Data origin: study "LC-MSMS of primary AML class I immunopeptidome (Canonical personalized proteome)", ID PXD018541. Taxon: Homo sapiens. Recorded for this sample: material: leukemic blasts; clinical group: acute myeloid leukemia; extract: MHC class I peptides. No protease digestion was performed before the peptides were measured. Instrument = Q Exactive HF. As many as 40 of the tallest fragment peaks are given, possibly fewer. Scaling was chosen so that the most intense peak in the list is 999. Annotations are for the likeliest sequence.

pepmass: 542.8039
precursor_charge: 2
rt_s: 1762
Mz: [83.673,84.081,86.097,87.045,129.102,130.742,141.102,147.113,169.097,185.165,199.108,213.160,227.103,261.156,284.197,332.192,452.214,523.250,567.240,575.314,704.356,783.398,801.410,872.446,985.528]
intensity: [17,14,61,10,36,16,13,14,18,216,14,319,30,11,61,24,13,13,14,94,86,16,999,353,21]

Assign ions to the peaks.
147.113 y1 +K | 261.156 y2 +N | 332.192 y3 +A | 575.314 y6 +GSV | 704.356 y7 +E | 801.410 y8 +P | 872.446 y9 +A | 985.528 y10 +L | 213.160 b2 +VL | 284.197 b3 +A | 129.102 y1-H2O | 783.398 y8-H2O | 185.165 a2 | 141.102 internal AP-CO | 169.097 internal AP | 199.108 internal PE-CO | 227.103 internal PE | 84.081 imm(K-NH3) | 86.097 imm(L/I)

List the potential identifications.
{"VLAPEGSVANK": "99%"}